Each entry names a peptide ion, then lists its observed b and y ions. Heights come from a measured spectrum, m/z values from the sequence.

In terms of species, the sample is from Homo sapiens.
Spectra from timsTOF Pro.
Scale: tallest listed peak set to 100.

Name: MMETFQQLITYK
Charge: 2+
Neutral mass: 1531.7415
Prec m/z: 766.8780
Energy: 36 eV
mass	Int.	ion
310.176	37	y2
392.131	44	b3
411.224	100	y3
493.179	24	b4
524.308	63	y4
637.392	63	y5
765.451	32	y6
893.509	46	y7
896.364	33	b7
1009.448	44	b8
1040.578	18	y8
1141.625	59	y9
1270.668	46	y10
1401.708	34	y11
//

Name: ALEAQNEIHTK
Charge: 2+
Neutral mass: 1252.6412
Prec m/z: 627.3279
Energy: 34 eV
mass	Int.	ion
385.219	36	y3
627.310	100	b6
741.389	42	y6
869.436	51	b8
940.485	50	y8
1069.527	42	y9
//

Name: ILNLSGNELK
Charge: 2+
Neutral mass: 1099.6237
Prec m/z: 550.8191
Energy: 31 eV
mass	Int.	ion
341.218	50	b3
389.239	28	y3
503.282	37	y4
560.304	43	y5
647.336	47	y6
760.420	89	y7
841.441	43	b8
874.463	100	y8
954.525	37	b9
987.547	73	y9
//